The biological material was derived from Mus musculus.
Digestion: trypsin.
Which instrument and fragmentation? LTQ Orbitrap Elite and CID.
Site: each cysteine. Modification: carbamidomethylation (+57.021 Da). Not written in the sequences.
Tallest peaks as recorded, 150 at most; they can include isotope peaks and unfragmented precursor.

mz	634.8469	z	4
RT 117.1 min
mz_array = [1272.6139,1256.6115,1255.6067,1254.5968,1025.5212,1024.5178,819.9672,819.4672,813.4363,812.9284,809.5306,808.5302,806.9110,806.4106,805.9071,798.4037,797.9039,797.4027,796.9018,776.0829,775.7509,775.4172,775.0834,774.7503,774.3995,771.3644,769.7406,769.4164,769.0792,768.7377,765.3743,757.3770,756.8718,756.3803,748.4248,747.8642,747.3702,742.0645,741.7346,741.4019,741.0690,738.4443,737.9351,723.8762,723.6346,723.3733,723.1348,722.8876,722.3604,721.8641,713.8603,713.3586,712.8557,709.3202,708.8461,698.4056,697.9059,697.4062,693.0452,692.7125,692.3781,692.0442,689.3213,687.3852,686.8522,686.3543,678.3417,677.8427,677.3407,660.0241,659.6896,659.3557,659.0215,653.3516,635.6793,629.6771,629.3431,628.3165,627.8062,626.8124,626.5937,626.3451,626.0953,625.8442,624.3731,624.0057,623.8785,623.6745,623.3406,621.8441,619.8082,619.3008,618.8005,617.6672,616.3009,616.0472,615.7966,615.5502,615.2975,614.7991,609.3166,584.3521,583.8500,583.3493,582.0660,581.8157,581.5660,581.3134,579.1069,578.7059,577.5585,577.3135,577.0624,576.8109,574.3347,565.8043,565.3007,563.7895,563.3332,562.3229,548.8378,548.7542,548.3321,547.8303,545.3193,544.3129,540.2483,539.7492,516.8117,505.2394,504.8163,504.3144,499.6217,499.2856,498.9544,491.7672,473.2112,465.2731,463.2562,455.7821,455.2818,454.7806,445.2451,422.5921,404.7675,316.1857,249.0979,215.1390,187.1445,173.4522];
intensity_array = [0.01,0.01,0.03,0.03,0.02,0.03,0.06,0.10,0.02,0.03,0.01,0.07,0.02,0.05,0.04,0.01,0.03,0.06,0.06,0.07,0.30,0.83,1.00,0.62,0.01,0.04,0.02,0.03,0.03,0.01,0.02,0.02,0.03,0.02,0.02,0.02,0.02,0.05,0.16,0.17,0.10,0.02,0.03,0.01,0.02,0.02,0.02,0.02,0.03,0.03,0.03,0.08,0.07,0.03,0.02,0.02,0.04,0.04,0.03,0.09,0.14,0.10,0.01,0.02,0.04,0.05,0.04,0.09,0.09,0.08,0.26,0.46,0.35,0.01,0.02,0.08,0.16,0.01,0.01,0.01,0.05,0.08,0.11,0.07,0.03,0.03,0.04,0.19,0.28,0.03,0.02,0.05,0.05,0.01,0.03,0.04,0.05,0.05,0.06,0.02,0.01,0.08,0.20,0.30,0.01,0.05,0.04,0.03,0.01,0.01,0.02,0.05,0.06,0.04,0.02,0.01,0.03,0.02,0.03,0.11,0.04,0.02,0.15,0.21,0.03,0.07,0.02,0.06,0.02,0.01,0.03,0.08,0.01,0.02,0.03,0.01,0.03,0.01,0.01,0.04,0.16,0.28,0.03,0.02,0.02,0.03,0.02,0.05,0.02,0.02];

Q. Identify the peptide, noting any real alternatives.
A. TLTFVPYGYTEVASVPVARPGRR
Assignment confidence: 0.99

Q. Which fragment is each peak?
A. 454.7806 y8^2, 504.3144 y9^2 +V, 547.8303 y10^2 +S, 583.3493 y11^2 +A, 697.4062 y13^2 +EV, 465.2731 y13^3, 498.9544 y14^3 +T, 659.0215 y18^3, 692.0442 y19^3 +V, 741.0690 y20^3 +F, 774.7503 y21^3 +T, 581.3134 y21^4, 215.1390 b2 +TL, 316.1857 b3 +T, 463.2562 b4 +F, 562.3229 b5 +V, 1272.6139 b11, 623.8785 y12-H2O^2, 445.2451 b4-H2O, 544.3129 b5-H2O, 1024.5178 b9-H2O, 1254.5968 b11-H2O, 187.1445 a2, 455.2818 y8^2 isotope, 455.7821 y8^2 2nd isotope, 499.2856 y14^3 isotope, 499.6217 y14^3 2nd isotope, 504.8163 y9^2 isotope, 545.3193 b5-H2O isotope, 548.3321 y10^2 isotope, 548.8378 y10^2 2nd isotope, 581.5660 y21^4 isotope, 581.8157 y21^4 2nd isotope, 582.0660 y21^4 3rd isotope, 583.8500 y11^2 isotope, 584.3521 y11^2 2nd isotope, 659.3557 y18^3 isotope, 659.6896 y18^3 2nd isotope, 660.0241 y18^3 3rd isotope, 692.3781 y19^3 isotope, 692.7125 y19^3 2nd isotope, 693.0452 y19^3 3rd isotope, 697.9059 y13^2 isotope, 698.4056 y13^2 2nd isotope, 741.4019 y20^3 isotope, 741.7346 y20^3 2nd isotope, 742.0645 y20^3 3rd isotope, 775.0834 y21^3 isotope, 775.4172 y21^3 2nd isotope, 775.7509 y21^3 3rd isotope, 1025.5212 b9-H2O isotope, 1255.6067 b11-H2O isotope, 1256.6115 b11-H2O 2nd isotope